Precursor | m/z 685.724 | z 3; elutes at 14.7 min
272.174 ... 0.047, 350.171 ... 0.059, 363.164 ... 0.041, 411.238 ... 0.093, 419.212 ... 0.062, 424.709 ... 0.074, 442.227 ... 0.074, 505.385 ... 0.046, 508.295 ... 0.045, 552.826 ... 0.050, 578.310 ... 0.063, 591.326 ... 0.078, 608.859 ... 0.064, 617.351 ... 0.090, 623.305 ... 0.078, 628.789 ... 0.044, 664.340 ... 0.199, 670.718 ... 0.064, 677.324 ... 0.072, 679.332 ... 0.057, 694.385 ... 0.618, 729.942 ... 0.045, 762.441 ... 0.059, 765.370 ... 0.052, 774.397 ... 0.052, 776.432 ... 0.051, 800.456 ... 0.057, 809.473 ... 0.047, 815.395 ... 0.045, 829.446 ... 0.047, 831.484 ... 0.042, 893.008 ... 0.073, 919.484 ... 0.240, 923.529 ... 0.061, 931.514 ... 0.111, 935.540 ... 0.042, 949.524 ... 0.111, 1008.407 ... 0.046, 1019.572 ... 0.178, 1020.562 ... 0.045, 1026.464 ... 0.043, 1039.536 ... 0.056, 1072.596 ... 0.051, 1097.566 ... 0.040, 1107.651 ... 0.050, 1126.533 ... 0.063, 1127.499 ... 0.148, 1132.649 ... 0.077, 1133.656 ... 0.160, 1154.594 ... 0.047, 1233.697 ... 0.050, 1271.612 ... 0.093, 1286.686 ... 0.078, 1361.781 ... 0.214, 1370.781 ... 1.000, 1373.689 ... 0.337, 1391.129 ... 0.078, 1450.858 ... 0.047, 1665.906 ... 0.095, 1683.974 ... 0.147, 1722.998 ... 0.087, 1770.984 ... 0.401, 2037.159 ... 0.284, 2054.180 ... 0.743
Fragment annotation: y2 272.17, y6 694.39, y8 923.53, y10 1107.65, y16 1683.97, y17 1770.98, y18^2 935.54, b10 1019.57, b11 1132.65, b12 1233.70, b12^2 617.35, b13 1361.78, b9-NH3 931.51
ID: K[Carbamidomethyl]VSPHSGVVALTKPVPEPR
Probability: 0.55
Could also be: KVSPH[Carbamidomethyl]SGVVALTKPVPEPR (0.15); [Carbamidomethyl]-KVSPHSGVVALTKPVPEPR (0.10)
The peaks do not settle the modification site.

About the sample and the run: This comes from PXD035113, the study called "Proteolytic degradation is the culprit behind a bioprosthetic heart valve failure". Organism of origin: Homo sapiens. The sample was digested using trypsin. Mass spectrometer used: maXis.